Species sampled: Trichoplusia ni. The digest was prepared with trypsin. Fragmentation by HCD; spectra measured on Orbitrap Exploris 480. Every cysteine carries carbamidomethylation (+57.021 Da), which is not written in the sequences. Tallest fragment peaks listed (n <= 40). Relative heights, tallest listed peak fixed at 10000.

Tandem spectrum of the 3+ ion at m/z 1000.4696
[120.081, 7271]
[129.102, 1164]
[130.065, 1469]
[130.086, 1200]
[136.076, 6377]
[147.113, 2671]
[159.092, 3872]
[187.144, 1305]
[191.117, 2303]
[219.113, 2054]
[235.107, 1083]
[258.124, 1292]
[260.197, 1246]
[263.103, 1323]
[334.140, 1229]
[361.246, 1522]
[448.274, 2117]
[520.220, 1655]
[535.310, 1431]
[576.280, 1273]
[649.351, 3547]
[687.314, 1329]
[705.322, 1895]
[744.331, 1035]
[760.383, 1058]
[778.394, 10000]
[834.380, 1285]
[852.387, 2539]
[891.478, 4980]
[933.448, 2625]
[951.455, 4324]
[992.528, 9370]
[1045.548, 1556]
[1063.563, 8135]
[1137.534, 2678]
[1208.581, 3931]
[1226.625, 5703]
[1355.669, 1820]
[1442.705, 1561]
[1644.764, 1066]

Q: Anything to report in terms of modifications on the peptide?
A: No.

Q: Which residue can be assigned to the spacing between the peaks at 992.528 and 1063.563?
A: Observed 71.035, residue mass 71.037, matched to alanine (A).

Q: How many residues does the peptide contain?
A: The peptide has 27 residues.

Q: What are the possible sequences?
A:
1. AFGTAQEFVWAFDSSEYATLENSSTIK | very high, 99%

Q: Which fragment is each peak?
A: y1 = 147.113, y2 = 260.197, y3 = 361.246, y4 = 448.274, y5 = 535.310, y6 = 649.351, y7 = 778.394, y8 = 891.478, y9 = 992.528, y10 = 1063.563, y11 = 1226.625, y13 = 1442.705, b2 = 219.113, b6 = 576.280, b7 = 705.322, b8 = 852.387, b9 = 951.455, b10 = 1137.534, b11 = 1208.581, y1-18 = 129.102, y1-17 = 130.086, y7-18 = 760.383, y10-18 = 1045.548, b3-18 = 258.124, b7-18 = 687.314, b8-18 = 834.380, b9-18 = 933.448, a2 = 191.117, internal YA = 235.107, internal FD = 263.103, internal AFD = 334.140, internal WAFD = 520.220, Imm-F = 120.081, Imm-Y = 136.076, Imm-W = 159.092

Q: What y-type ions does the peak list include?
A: y1, y2, y3, y4, y5, y6, y7, y8, y9, y10, y11 and y13.